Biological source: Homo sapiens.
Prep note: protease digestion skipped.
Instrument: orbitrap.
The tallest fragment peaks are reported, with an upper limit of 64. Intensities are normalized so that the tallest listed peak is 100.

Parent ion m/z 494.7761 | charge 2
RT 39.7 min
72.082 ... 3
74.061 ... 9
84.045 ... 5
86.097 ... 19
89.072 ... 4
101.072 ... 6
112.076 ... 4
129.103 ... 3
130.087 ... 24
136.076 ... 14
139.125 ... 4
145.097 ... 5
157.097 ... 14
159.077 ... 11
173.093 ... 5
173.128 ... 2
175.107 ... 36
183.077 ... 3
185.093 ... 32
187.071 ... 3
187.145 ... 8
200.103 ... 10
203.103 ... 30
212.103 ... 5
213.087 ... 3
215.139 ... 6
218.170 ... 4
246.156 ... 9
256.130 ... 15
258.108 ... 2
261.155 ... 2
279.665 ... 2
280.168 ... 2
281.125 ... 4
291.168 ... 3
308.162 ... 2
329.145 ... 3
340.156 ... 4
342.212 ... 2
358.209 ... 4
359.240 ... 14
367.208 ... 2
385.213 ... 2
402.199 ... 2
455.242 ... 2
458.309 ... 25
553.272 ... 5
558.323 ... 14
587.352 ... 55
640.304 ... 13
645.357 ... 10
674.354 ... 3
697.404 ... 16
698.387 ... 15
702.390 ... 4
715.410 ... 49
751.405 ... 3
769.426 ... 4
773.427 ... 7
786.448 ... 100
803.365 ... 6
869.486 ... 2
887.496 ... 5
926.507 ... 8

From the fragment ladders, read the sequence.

Given a precursor m/z of 494.7761 and a charge of 2+, the neutral mass equals 987.538 Da.

y ladder (C-terminus first), start = water + proton (19.018):
y2 246.156: +227.138 = a gap (could be A + R, or L/I + N, or Q + V, in either order)
y3 359.240: +113.084 = L/I
y4 458.309: +99.069 = V
y5 587.352: +129.043 = E
y6 715.410: +128.058 = Q
y7 786.448: +71.038 = A
y8 887.496: +101.048 = T
Remainder from the last y ion to MH+: 101.05 = T

Reading from the N-terminal end, the b series starts at a proton (1.007):
b2 203.103: +202.096 = a gap (could be A + M, or C + V, or T + T, in either order)
b4 402.199: +199.096 = a gap (could be A + Q, in either order)

So far the sequence reads TTAQEVL<gap 227.138>, with masses in place of the unread parts. Each L may be isoleucine.

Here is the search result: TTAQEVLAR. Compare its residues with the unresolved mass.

227.138 Da is AR, whose residues add up to 227.138.
Peptide mass: 987.535 Da (calculated).

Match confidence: confident, 99%
Identified fragments: {"72.082": "V immonium", "74.061": "a1", "84.045": "E-18 immonium", "86.097": "L/I immonium", "101.072": "Q immonium", "145.097": "int. TA-28", "173.093": "int. TA", "175.107": "a2", "185.093": "b2-18", "200.103": "int. AQ", "203.103": "b2", "246.156": "y2", "256.130": "b3-18", "258.108": "int. QE", "329.145": "int. AQE", "342.212": "y3-17", "358.209": "y6^2", "359.240": "y3", "385.213": "y7-17^2", "402.199": "b4", "458.309": "y4", "587.352": "y5", "697.404": "y6-18", "698.387": "y6-17", "715.410": "y6", "769.426": "y7-17", "786.448": "y7", "869.486": "y8-18", "887.496": "y8"}